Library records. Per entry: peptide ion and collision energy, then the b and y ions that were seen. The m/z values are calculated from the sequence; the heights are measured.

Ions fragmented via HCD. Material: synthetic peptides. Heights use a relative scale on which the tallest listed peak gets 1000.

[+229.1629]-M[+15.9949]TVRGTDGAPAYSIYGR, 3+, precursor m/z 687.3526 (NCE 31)
1054.532 / 1000 "y10", 503.763 / 850 "b7++", 791.902 / 430 "y15++", 926.473 / 430 "y8", 463.740 / 260 "y8++",
175.119 / 250 "y1", 758.383 / 180 "y6", 776.885 / 180 "b13++", 595.320 / 140 "y5", 651.837 / 120 "b11++",
842.426 / 120 "y16++", 833.427 / 110 "b14++", 567.792 / 100 "b9++", 829.420 / 100 "y7", 1327.628 / 90 "y13",
733.369 / 80 "b12++", 943.469 / 80 "b16++", 232.140 / 60 "y2", 532.274 / 60 "b8++", 997.510 / 60 "y9",
395.204 / 40 "y3", 577.322 / 40 "b3", 367.215 / 30 "b4++", 508.288 / 30 "y4"

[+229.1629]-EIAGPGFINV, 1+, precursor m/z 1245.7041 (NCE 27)
543.334 / 1000 "b3", 1014.582 / 860 "b8", 901.498 / 800 "b7", 600.355 / 720 "b4", 472.297 / 510 "b2",
646.356 / 410 "y6", 1128.625 / 400 "b9", 703.377 / 390 "y7", 359.213 / 280 "b1", 754.430 / 220 "b6",
774.414 / 180 "y8", 887.499 / 120 "y9", 697.408 / 60 "b5", 345.213 / 30 "y3", 232.129 / 10 "y2",
492.282 / 10 "y4"

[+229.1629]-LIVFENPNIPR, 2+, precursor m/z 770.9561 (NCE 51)
343.254 / 1000 "b1", 456.338 / 730 "b2", 555.407 / 550 "b3", 175.119 / 340 "y1", 272.172 / 310 "y2",
702.475 / 200 "b4", 831.518 / 150 "b5", 596.352 / 90 "y5", 945.561 / 50 "b6", 385.256 / 40 "y3",
710.394 / 30 "y6", 499.299 / 10 "y4", 839.437 / 10 "y7"

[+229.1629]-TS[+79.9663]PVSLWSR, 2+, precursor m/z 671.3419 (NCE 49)
175.119 / 1000 "y1", 331.218 / 340 "b1", 844.468 / 200 "y7", 262.151 / 190 "y2", 448.230 / 130 "y3",
561.314 / 110 "y4", 648.346 / 110 "y5", 498.216 / 40 "b2", 747.415 / 30 "y6"

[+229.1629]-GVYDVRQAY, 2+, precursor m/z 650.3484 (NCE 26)
664.350 / 1000 "b4", 636.346 / 970 "y5", 460.264 / 60 "b6++", 559.811 / 60 "b8++", 763.419 / 40 "b5",
386.260 / 30 "b2", 524.293 / 30 "b7++", 549.323 / 20 "b3", 914.437 / 20 "y7", 182.081 / 10 "y1",
253.118 / 10 "y2", 287.192 / 10 "b1", 1013.505 / 10 "y8"